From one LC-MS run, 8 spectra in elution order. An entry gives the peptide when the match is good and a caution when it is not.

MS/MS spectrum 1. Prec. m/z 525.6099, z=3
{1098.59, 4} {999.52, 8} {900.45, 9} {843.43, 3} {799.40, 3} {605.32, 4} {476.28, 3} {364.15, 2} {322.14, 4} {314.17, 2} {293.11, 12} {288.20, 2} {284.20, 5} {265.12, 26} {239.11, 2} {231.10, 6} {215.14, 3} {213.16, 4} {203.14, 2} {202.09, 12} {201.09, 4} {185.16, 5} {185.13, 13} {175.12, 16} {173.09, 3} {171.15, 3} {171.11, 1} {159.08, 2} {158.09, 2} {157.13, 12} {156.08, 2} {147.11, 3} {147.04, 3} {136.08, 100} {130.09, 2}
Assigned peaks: [(136.08, "imm Y"), (265.12, "a2"), (175.12, "y1"), (185.13, "int(AL)"), (293.11, "b2"), (157.13, "int(AL-CO)"), (900.45, "y7"), (999.52, "y8"), (284.20, "int(ALV)"), (185.16, "int(LV-CO)"), (213.16, "int(LV)"), (201.09, "int(EA)"), (1098.59, "y9"), (605.32, "y5"), (476.28, "y4"), (173.09, "int(EA-CO)"), (799.40, "y6"), (215.14, "int(TI)"), (314.17, "int(EAL)"), (158.09, "y1-NH3"), (288.20, "y2"), (364.15, "b3")]
Suggested sequence: YEALVVTH[Carbamidomethyl]ESTIR
Certainty: fair, 75%
Other candidates: nothing close
Precursor neutral mass: 1573.808 Da

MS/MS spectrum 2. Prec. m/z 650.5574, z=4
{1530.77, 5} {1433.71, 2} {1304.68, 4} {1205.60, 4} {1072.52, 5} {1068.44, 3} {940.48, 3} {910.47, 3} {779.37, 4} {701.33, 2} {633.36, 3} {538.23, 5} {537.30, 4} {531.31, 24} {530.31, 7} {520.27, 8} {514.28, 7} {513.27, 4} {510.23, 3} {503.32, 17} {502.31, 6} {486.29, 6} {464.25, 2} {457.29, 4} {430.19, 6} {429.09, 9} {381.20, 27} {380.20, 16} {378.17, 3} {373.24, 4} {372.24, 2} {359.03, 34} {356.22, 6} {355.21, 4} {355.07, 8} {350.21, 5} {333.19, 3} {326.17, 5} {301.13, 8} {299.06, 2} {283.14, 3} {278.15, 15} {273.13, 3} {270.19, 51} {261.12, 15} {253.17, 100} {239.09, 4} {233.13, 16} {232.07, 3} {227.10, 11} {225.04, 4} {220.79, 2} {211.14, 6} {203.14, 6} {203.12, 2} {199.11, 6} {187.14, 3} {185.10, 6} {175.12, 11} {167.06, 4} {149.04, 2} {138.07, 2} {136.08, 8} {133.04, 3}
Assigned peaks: [(175.12, "y1"), (538.23, "b5"), (1530.77, "y13"), (779.37, "b7"), (1205.60, "y10"), (1304.68, "y11"), (457.29, "y4"), (510.23, "a5"), (910.47, "y8-NH3"), (1068.44, "b9"), (133.04, "imm C(cam)"), (464.25, "y8 2+"), (1433.71, "y12")]
Suggested sequence: LGDDHLQC[Carbamidomethyl]EPEVMFPC[Carbamidomethyl]GRPGKR via the M+1 peak
Certainty: good, 90%
Other candidates: nothing close
Monoisotopic mass: 2597.1937 Da; Precursor neutral mass: 2598.200 Da (M+1 peak)

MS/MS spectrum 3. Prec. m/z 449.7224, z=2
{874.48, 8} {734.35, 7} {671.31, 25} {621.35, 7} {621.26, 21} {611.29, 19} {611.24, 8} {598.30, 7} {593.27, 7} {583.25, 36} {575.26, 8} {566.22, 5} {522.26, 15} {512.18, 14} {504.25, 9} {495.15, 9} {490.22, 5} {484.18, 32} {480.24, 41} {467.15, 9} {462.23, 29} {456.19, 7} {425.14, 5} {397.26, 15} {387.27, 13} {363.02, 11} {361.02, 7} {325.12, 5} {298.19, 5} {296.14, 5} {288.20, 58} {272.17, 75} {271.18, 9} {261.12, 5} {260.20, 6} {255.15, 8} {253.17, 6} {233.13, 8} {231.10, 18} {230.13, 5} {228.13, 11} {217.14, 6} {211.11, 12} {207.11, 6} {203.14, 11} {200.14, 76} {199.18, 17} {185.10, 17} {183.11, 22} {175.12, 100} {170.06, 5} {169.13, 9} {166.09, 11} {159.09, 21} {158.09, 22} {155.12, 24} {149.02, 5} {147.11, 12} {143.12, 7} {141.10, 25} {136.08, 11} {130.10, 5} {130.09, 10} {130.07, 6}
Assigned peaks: [(175.12, "y1"), (200.14, "a2"), (288.20, "y2"), (583.25, "a5"), (484.18, "a4"), (671.31, "y5"), (158.09, "y1-NH3"), (522.26, "y4-H2O"), (512.18, "b4"), (387.27, "y3"), (211.11, "b2-NH3"), (228.13, "b2"), (271.18, "y2-NH3"), (495.15, "b4-NH3"), (611.24, "b5")]
Suggested sequence: NIMEVLR with an aluminium ion in place of three protons (+23.958 Da) (unlocalised)
Certainty: good, 90%
Other candidates: nothing close
Precursor neutral mass: 897.430 Da

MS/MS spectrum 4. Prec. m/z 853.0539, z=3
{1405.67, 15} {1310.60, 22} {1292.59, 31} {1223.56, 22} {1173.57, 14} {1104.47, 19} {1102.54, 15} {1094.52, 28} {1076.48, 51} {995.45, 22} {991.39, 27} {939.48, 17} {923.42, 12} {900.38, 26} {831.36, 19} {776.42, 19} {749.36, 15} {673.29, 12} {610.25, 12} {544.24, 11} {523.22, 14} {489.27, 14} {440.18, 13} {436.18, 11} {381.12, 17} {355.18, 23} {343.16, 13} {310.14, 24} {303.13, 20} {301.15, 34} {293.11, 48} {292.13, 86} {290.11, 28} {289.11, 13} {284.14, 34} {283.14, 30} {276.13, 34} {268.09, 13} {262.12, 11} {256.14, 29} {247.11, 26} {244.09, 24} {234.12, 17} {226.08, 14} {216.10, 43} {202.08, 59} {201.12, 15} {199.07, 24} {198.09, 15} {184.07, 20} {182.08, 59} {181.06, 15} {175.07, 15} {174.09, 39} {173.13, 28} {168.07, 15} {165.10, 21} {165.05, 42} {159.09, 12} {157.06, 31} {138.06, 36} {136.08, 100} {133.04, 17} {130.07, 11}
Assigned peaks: [(136.08, "imm Y"), (292.13, "y2-H2O"), (202.08, "b2"), (182.08, "y1"), (293.11, "y2-NH3"), (174.09, "a2"), (301.15, "b3"), (1292.59, "b12-H2O"), (283.14, "b3-H2O"), (1094.52, "b10"), (310.14, "y2"), (995.45, "b9"), (1223.56, "b11"), (1310.60, "b12"), (303.13, "int(SQS)"), (184.07, "b2-H2O"), (1405.67, "b13-H2O"), (289.11, "int(SSN)"), (440.18, "y3-NH3"), (343.16, "int(VNE)"), (544.24, "b5"), (436.18, "int(SSNF)")]
Suggested sequence: NSVNELSHNVESISQSSSSNFQY
Certainty: good, 90%
Other candidates: nothing close
Monoisotopic mass: 2556.1365 Da; Precursor neutral mass: 2556.140 Da

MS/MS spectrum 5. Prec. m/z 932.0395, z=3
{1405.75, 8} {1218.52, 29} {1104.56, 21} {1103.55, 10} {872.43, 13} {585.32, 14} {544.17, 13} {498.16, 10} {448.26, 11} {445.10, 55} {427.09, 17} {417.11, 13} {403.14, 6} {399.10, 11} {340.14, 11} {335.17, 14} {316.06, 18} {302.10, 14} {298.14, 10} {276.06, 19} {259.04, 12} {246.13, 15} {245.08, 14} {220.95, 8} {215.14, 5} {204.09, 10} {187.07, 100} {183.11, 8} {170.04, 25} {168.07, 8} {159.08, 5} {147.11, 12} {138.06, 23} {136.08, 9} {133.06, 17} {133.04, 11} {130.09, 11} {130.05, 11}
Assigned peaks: [(445.10, "b4"), (1218.52, "y11"), (316.06, "b3"), (427.09, "b4-H2O"), (302.10, "int(DGE)"), (585.32, "y5"), (335.17, "y3"), (872.43, "y8"), (544.17, "b5"), (417.11, "a4"), (147.11, "y1"), (259.04, "b2"), (133.04, "imm C(cam)"), (448.26, "y4"), (130.09, "y1-NH3"), (403.14, "int(TGED)")]
Suggested sequence: C[Pyro-carbamidomethyl]DGEVDC[Carbamidomethyl]ITGEDEIGC[Carbamidomethyl]EGTEHLGMK
Certainty: tentative, 40%
Other candidates: nothing close
Precursor neutral mass: 2793.097 Da

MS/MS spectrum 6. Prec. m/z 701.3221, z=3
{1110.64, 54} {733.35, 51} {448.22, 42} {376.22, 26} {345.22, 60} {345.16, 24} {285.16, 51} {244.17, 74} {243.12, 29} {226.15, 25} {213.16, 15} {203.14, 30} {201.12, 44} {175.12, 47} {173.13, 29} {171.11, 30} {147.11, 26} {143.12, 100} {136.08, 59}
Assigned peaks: [(143.12, "a1"), (345.22, "y3"), (136.08, "imm Y"), (733.35, "y7"), (285.16, "b2"), (175.12, "y1"), (201.12, "int(SL)"), (448.22, "b3"), (171.11, "b1"), (173.13, "int(SL-CO)")]
Suggested sequence: [Carbamidomethyl]-LNYIC[Carbamidomethyl]EDGFSLSEGDGIR
Certainty: tentative, 40%
Other candidates: nothing close
Precursor neutral mass: 2100.944 Da

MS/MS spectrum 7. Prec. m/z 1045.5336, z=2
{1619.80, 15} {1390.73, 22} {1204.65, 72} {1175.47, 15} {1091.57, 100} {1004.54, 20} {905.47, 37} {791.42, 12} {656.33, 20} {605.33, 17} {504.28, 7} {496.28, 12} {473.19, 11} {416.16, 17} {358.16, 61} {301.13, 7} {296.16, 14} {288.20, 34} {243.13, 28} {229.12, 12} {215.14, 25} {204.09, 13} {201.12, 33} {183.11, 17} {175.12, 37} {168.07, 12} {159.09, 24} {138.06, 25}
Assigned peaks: [(1091.57, "y10"), (1204.65, "y11"), (358.16, "b3"), (905.47, "y8"), (175.12, "y1"), (288.20, "y2"), (201.12, "int(IS)"), (243.13, "b2"), (215.14, "a2"), (159.09, "imm W"), (1390.73, "y12"), (1004.54, "y9"), (183.11, "int(IS-H2O)"), (605.33, "y5"), (416.16, "int(DNW)"), (1619.80, "y14"), (791.42, "y7"), (229.12, "int(DI)"), (473.19, "int(EDID)"), (504.28, "y4"), (301.13, "int(NW)")]
Suggested sequence: LEDIDNWISVNSVTSEIR
Certainty: good, 90%
Other candidates: nothing close
Monoisotopic mass: 2089.0328 Da; Precursor neutral mass: 2089.053 Da

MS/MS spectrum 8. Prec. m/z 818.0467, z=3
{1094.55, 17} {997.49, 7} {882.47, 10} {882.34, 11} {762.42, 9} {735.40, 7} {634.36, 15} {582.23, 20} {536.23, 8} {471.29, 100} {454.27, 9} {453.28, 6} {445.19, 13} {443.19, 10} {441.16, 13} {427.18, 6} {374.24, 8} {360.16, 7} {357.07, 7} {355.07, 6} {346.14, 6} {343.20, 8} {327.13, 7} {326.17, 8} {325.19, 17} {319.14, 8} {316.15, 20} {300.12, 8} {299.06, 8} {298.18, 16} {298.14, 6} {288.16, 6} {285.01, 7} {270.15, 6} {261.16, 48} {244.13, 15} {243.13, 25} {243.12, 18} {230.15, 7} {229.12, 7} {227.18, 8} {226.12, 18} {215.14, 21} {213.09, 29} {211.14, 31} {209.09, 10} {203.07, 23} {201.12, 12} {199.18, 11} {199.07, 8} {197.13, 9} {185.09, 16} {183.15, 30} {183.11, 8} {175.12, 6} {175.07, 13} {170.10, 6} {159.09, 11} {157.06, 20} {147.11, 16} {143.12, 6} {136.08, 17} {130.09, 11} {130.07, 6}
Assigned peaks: [(471.29, "y4"), (261.16, "y2"), (211.14, "int(PL)"), (183.15, "int(PL-CO)"), (213.09, "int(PD)"), (243.13, "int(IE)"), (203.07, "b2"), (215.14, "int(IE-CO)"), (316.15, "b3"), (582.23, "b5"), (1094.55, "y9"), (325.19, "int(PLN)"), (136.08, "imm Y"), (185.09, "int(PD-CO)"), (147.11, "y1"), (634.36, "y5"), (244.13, "y2-NH3"), (175.07, "a2"), (201.12, "int(IS)"), (130.09, "y1-NH3"), (882.34, "b8"), (882.47, "y7"), (454.27, "y4-NH3"), (183.11, "int(IS-H2O)"), (319.14, "int(NGF)"), (374.24, "y3"), (360.16, "int(PDF)"), (997.49, "y8"), (229.12, "int(DI)"), (735.40, "y6"), (288.16, "a3"), (298.14, "b3-H2O"), (453.28, "y4-H2O")]
Suggested sequence: SDIEIENGFISEPDFTYPLNK + an aluminium ion in place of three protons (+23.958 Da) (site open)
Certainty: good, 90%
Other candidates: nothing close
Precursor neutral mass: 2451.118 Da

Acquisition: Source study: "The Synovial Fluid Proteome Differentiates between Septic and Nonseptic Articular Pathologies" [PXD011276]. The sample material stems from Equus caballus. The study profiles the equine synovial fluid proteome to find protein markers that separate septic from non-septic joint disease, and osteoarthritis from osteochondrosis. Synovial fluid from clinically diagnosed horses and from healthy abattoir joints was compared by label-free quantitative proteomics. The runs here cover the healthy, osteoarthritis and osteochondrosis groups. Experimental condition: material: synovial fluid; health: osteoarthritis; extract: ProteoMiner low-abundance protein enrichment, on-bead tryptic digest. Digested with trypsin. Note that the instrument was Q Exactive.